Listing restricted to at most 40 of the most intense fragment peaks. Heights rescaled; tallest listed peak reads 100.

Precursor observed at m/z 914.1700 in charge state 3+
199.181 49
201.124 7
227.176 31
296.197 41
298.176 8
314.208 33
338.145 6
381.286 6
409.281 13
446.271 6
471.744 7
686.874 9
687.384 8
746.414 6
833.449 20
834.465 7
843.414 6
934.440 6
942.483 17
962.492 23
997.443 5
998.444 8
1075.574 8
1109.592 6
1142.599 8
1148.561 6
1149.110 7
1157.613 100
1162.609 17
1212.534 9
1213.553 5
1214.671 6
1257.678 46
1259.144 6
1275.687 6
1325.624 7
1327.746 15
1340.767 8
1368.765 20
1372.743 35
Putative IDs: {"LISLPYSRPQNVPLSIESSNVASLR": 0.90}
PTMs: none; Molecular formula: C121H202N34O38; Theoretical neutral mass: 2739.4919 Da; Precursor error: -1.4 ppm; Backbone bonds with an ion: 11 of 24; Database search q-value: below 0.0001; Source protein: Lipoprotein (MXAN_0522, Q1DEY2); Location: 257-281; Taxon: Myxococcus xanthus; Order not shown by the fragments: P5-V12, S19-V21, A22-R25
Identified fragments:
199.181 49 a2
201.124 7 internal-IS
227.176 31 b2
296.197 41 b3-H2O
298.176 8 internal-SLP
314.208 33 b3
338.145 6 ?
381.286 6 ?
409.281 13 b4-H2O
446.271 6 y4
471.744 7 ?
686.874 9 y13 2+
687.384 8 ?
746.414 6 y7
833.449 20 y8
834.465 7 ?
843.414 6 ?
934.440 6 ?
942.483 17 ?
962.492 23 y9
997.443 5 ?
998.444 8 ?
1075.574 8 y10
1109.592 6 ?
1142.599 8 ?
1148.561 6 ?
1149.110 7 ?
1157.613 100 y21 2+
1162.609 17 y11
1212.534 9 ?
1213.553 5 ?
1214.671 6 ?
1257.678 46 y23 2+
1259.144 6 ?
1275.687 6 y12
1325.624 7 ?
1327.746 15 ?
1340.767 8 a12
1368.765 20 b12
1372.743 35 y13

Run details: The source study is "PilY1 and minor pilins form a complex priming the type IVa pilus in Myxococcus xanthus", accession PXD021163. The biological material was derived from Myxococcus xanthus DK 1622. The protease used was trypsin. Data acquired on Q Exactive.